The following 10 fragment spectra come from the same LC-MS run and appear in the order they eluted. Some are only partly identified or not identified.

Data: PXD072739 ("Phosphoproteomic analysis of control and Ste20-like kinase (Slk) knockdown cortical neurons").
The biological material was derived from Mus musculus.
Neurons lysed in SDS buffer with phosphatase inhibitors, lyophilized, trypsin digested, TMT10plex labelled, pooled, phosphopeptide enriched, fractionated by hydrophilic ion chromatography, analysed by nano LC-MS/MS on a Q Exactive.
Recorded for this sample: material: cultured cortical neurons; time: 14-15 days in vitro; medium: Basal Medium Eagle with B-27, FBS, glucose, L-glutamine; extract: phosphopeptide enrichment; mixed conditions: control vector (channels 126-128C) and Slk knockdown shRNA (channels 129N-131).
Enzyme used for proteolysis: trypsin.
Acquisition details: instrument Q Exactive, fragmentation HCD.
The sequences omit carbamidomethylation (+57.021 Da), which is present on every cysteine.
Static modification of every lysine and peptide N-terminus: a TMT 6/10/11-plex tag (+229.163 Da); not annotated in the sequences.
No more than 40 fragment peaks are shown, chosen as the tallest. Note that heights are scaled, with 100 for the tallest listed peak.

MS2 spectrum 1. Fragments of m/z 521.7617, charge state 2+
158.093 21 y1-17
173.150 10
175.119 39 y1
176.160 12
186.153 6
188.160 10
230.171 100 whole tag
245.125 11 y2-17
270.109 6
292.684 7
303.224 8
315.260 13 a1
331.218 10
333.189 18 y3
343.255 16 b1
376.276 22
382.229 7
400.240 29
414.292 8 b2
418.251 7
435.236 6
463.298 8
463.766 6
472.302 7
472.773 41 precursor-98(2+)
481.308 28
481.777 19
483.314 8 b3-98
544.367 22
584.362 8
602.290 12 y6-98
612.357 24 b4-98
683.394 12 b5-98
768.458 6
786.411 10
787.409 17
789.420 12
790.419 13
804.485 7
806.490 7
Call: IAS(+79.97)EASR [high, 90%]
Modifications: phosphorylation on S3
Formula: C37[13C]4H73N11[15N]O17P
Monoisotopic mass: 1041.5059 Da
Cleavages seen: 4 of 6
Residues whose order the peaks leave open: S3-E4, A5-S6

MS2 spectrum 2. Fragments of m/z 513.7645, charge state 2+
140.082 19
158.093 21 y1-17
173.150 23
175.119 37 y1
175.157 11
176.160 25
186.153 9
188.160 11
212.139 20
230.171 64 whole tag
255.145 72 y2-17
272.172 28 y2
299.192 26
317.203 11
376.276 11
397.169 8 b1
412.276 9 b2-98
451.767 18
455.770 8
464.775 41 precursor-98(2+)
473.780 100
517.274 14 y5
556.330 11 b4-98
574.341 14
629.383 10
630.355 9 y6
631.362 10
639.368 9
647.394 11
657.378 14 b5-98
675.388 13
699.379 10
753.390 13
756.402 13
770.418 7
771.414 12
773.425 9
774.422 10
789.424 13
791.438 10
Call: S(+79.97)LSGTPR [very high, 98%]
Modifications: phosphorylation on S1
Formula: C37[13C]4H73N11[15N]O16P
Monoisotopic mass: 1025.5110 Da
Cleavages seen: 4 of 6
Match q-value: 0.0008
Residues whose order the peaks leave open: S3-T5

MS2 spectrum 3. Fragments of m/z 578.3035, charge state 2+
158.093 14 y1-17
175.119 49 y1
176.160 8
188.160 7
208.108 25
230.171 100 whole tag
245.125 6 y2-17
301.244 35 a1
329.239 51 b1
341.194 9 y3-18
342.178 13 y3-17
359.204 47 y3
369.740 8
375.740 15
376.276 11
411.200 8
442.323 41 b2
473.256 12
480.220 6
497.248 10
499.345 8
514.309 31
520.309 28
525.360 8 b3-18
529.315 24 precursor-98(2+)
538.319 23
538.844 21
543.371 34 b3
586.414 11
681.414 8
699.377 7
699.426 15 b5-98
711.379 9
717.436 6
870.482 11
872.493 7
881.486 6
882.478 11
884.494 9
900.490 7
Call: VLTSS(+79.97)PSR [high, 90%]; VLTS(+79.97)SPSR [very low, 10%]
Modifications: phosphorylation on S5
Formula: C43[13C]4H84N12[15N]O18P
Monoisotopic mass: 1154.5899 Da
Cleavages seen: 5 of 7
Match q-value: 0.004
Residues whose order the peaks leave open: S4-S5, P6-S7

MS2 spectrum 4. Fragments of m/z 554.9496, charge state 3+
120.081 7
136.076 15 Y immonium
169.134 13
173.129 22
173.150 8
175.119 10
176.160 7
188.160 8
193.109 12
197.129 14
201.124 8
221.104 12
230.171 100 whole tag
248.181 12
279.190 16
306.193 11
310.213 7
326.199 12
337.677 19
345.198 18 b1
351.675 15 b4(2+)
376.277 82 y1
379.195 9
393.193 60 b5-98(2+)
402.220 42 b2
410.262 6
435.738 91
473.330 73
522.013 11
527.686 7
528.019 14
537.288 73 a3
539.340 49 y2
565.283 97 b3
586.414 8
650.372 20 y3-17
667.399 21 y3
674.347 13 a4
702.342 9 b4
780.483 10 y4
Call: DGYHT(+79.97)LQYK [very high, 99%]
Modifications: phosphorylation on T5
Formula: C67[13C]8H114N15[15N]2O23P
Monoisotopic mass: 1661.8220 Da
Cleavages seen: 8 of 8
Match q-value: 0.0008
Residues whose order the peaks leave open: none

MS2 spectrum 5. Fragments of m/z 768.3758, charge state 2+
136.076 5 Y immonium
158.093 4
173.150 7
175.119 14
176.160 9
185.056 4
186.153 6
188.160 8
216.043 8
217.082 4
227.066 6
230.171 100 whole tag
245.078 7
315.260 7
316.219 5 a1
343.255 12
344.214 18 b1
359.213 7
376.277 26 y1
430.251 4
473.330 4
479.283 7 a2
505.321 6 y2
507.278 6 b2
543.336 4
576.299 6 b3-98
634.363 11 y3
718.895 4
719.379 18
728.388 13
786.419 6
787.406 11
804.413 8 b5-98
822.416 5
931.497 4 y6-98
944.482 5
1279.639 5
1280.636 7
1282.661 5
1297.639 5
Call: NYS(+79.97)LDEEK [very high, 99%]
Modifications: phosphorylation on S3
Formula: C58[13C]8H105N12[15N]2O25P
Monoisotopic mass: 1534.7322 Da
Cleavages seen: 5 of 7
Residues whose order the peaks leave open: S3-D5

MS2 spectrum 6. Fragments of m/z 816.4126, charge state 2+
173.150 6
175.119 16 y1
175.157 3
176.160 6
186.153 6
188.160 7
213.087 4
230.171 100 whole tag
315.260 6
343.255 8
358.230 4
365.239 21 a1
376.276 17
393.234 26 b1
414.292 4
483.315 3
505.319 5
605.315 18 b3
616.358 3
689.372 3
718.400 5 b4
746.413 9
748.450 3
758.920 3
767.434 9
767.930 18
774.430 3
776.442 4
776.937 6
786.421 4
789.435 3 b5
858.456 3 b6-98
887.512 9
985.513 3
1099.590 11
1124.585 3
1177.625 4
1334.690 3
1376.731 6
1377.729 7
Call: YPDIAS(+79.97)PTFRR [moderate, 80%]; YPDIASPT(+79.97)FRR [very low, 15%]

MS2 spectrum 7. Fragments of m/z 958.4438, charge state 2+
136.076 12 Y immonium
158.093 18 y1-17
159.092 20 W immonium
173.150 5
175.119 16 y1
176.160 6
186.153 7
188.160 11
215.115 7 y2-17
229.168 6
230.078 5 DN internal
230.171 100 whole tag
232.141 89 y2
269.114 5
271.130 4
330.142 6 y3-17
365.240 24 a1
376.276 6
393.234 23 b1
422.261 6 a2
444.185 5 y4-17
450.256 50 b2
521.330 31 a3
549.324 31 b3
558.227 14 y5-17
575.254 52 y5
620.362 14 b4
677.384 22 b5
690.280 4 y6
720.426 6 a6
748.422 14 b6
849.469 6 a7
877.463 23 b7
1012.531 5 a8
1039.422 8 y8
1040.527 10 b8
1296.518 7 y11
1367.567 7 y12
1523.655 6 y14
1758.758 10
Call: YGVAGAEYWDNNDGR [very high, 99%]
Modifications: only the fixed ones
Formula: C81[13C]4H119N22[15N]O28
Monoisotopic mass: 1914.8699 Da
Cleavages seen: 12 of 14
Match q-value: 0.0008
Residues whose order the peaks leave open: N11-D13

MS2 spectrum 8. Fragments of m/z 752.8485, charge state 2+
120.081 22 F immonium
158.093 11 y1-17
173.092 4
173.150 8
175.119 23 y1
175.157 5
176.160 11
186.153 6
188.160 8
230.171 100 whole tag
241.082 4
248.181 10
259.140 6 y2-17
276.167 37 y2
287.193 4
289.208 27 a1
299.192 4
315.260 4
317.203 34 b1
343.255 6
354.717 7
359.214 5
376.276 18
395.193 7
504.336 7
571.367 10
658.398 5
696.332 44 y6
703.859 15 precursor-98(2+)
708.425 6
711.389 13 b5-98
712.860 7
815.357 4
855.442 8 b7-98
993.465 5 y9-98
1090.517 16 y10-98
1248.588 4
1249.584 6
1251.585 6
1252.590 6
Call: SPLS(+79.97)DSGFETR [very high, 99%]
Modifications: phosphorylation on S4
Formula: C58[13C]4H99N15[15N]O25P
Monoisotopic mass: 1503.6809 Da
Cleavages seen: 4 of 10
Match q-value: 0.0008
Residues whose order the peaks leave open: P2-D5, S6-E9

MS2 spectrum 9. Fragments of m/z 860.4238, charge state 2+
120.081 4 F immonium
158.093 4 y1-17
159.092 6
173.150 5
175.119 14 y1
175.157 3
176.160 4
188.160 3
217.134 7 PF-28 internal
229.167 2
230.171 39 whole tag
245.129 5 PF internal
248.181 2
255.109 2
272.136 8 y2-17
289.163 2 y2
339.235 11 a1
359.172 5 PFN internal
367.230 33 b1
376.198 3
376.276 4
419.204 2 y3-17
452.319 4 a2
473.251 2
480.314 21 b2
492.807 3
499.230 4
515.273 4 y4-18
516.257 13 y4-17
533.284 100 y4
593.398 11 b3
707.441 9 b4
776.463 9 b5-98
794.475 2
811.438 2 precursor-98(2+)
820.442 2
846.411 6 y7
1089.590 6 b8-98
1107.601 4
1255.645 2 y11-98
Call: HLLNS(+79.97)PTDPFNR [high, 95%]
Modifications: phosphorylation on S5
Formula: C70[13C]4H116N20[15N]O24P
Monoisotopic mass: 1718.8344 Da
Cleavages seen: 8 of 11
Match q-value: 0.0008
Residues whose order the peaks leave open: P6-D8, P9-F10

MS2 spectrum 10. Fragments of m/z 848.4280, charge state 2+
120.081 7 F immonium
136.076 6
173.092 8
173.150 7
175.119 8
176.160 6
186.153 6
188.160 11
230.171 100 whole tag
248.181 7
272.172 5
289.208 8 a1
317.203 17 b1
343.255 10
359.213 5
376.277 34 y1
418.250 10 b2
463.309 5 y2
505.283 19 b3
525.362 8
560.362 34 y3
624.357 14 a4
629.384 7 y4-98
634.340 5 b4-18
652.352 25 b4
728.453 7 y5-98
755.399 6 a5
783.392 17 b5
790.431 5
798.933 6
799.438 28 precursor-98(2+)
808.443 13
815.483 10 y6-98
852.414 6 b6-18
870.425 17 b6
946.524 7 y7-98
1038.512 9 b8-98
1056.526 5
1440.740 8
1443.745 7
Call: STSFMSVS(+79.97)PSK [very high, 99%]
Modifications: phosphorylation on S8
Formula: C65[13C]8H121N14[15N]2O25PS
Monoisotopic mass: 1694.8356 Da
Cleavages seen: 9 of 10
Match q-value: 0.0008
Residues whose order the peaks leave open: V7-S8